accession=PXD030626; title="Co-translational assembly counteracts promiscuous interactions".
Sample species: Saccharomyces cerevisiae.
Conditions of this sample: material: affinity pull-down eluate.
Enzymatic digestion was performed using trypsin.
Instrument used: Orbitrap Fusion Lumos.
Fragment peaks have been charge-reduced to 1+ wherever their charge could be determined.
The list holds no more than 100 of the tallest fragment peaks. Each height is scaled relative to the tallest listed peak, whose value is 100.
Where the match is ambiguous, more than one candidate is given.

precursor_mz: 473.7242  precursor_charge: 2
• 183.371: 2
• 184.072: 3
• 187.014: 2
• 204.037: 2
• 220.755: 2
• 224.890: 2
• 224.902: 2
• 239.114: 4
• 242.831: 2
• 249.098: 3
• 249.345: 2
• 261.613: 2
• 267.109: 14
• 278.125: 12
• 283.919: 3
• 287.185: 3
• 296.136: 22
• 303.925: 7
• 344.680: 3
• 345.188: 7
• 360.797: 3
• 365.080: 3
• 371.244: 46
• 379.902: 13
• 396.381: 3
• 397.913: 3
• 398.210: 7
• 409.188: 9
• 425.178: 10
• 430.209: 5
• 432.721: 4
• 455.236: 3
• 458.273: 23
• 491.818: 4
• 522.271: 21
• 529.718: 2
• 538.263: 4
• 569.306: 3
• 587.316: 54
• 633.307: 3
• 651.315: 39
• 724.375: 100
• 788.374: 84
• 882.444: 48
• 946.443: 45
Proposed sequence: SAHELSM(+15.99)R
Estimated probability: 0.99
PTMs: oxidation on M7 | Theoretical neutral mass: 945.4338 Da | Mass error: +0.0 ppm | Explained intensity: 70% | Protein: Pyruvate carboxylase 2 (PYC2, P32327) | Protein's organism: Saccharomyces cerevisiae | Precursor neutral mass: 945.434 Da
Fragment assignments:
b3-H2O	278.13
b3	296.14
y3-CH4SO	345.19
y7-CH4SO^2	398.21
y3	409.19
b4	425.18
y7^2	430.21
y4-CH4SO	458.27
y4	522.27
b5	538.26
y5-CH4SO	587.32
y5-H2O	633.31
y5	651.32
y6-CH4SO	724.38
y6	788.37
prec	946.44